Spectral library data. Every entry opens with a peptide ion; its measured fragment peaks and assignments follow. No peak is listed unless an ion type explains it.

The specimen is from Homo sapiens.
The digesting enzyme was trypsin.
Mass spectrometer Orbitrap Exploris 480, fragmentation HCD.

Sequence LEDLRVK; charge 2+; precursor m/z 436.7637
[129.102, 296](y_1-H2O) [147.113, 173](y_1) [215.139, 684](a_2)
[243.134, 479](b_2) [358.160, 131](b_3) [371.217, 135](y_6-H2O++)
[380.221, 251](y_6++) [515.367, 425](y_4) [627.345, 157](b_5)
[630.394, 1000](y_5) [759.435, 868](y_6)
Certainty: strong, 95%

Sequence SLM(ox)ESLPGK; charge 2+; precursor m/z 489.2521
[129.102, 352](y_1-H2O) [130.086, 82](y_1-NH3) [147.113, 193](y_1)
[173.128, 1000](a_2) [186.124, 21](y_2-H2O) [201.123, 232](b_2)
[204.134, 142](y_2) [249.091, 25](int. M(ox)E-CO) [277.085, 122](int. M(ox)E)
[283.177, 42](y_3-H2O) [284.160, 38](y_3-NH3) [301.187, 826](y_3)
[330.149, 22](b_3-H2O) [346.107, 47](int. M(ox)ES-H2O) [348.159, 72](b_3)
[357.195, 151](y_7-CH4SO++) [364.117, 46](int. M(ox)ES) [389.194, 167](y_7++)
[413.737, 23](y_8-CH4SO++) [414.271, 61](y_4) [445.737, 82](y_8++)
[457.253, 126](precursor-CH4SO++) [459.192, 50](b_4-H2O) [477.202, 48](b_4)
[501.303, 132](y_5) [546.223, 30](b_5-H2O) [612.334, 44](y_6-H2O)
[630.346, 253](y_6) [713.383, 141](y_7-CH4SO) [759.370, 21](y_7-H2O)
[777.381, 546](y_7)
Certainty: very strong, 99%

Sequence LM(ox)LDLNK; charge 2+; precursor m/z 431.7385
[129.102, 625](y_1-H2O) [130.086, 363](y_1-NH3) [147.113, 484](y_1)
[197.129, 144](b_2-CH4SO) [244.129, 100](y_2-NH3) [261.127, 318](b_2)
[261.156, 142](y_2) [374.239, 218](y_3) [399.740, 476](precursor-CH4SO++)
[425.239, 90](b_4-CH4SO) [489.267, 167](y_4) [602.325, 1000](b_5)
[602.351, 920](y_5) [685.388, 223](y_6-CH4SO) [749.386, 473](y_6)
Certainty: very strong, 99%